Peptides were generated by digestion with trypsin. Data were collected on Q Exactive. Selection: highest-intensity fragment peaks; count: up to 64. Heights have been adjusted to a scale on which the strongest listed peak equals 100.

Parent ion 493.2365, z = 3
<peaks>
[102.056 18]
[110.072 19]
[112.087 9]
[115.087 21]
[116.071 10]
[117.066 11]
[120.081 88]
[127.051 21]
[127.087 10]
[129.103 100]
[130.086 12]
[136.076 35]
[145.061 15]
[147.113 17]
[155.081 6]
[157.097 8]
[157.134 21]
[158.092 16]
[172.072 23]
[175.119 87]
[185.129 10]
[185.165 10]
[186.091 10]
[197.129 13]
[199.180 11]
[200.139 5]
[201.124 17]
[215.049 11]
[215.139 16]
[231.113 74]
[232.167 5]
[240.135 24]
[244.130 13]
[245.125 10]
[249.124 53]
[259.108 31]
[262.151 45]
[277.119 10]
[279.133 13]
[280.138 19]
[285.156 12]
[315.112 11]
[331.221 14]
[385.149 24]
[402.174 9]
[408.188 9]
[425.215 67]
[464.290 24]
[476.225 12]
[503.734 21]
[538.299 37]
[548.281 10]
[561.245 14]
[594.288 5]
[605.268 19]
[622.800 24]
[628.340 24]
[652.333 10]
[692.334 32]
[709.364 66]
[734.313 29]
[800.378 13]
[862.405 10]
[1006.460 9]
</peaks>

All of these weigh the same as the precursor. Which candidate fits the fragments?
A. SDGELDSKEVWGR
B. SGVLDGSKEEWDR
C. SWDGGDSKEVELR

B. Matched ions (b and y): 1 for A, 10 for B and 1 for C.

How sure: confident
Matched peaks: 175.119 -> y1 | 734.313 -> y5 | 127.051 -> b2-H2O | 503.734 -> y8++ | 605.268 -> y4 | 102.056 -> E immonium | 158.092 -> y1-NH3 | 145.061 -> b2 | 561.245 -> y9++ | 244.130 -> b3 | 476.225 -> y3 | 117.066 -> a2 | 862.405 -> y6 | 112.087 -> R-NH3 immonium | 1006.460 -> y8